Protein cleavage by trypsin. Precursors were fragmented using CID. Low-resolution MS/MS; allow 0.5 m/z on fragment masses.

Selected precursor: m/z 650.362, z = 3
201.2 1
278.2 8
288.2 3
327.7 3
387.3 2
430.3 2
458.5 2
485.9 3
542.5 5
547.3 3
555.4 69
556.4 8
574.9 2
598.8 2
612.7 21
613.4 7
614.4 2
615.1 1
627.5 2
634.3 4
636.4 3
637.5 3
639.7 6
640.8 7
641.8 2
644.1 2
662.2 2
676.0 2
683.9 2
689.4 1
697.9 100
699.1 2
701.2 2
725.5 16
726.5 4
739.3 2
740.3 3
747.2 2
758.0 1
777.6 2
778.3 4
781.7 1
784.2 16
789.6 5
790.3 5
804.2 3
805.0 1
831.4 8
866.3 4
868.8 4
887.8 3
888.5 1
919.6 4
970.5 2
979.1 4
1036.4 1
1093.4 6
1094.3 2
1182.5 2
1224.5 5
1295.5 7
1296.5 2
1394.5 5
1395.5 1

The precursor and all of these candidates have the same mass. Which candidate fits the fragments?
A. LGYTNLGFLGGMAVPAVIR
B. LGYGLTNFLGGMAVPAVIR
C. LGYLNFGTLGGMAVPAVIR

Answer: A
The counts of b and y ions that match are 21 for A, 17 for B and 17 for C.

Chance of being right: 0.99
Fragment annotation: 278.2: y_5^2+, 288.2: y_2, 327.7: y_6^2+, 485.9: y_10^2+, 542.5: y_11^2+, 547.3: b_11^2+, 555.4: y_5, 556.4: y_5 13C, 612.7: b_12^2+, 634.3: a_6, 697.9: b_14^2+, 725.5: y_7, 726.5: y_7 13C, 831.4: b_17^2+, 866.3: b_8, 887.8: b_18^2+, 1036.4: b_10, 1093.4: b_11, 1094.3: b_11 13C, 1224.5: b_12, 1295.5: b_13, 1296.5: b_13 13C, 1394.5: b_14, 1395.5: b_14 13C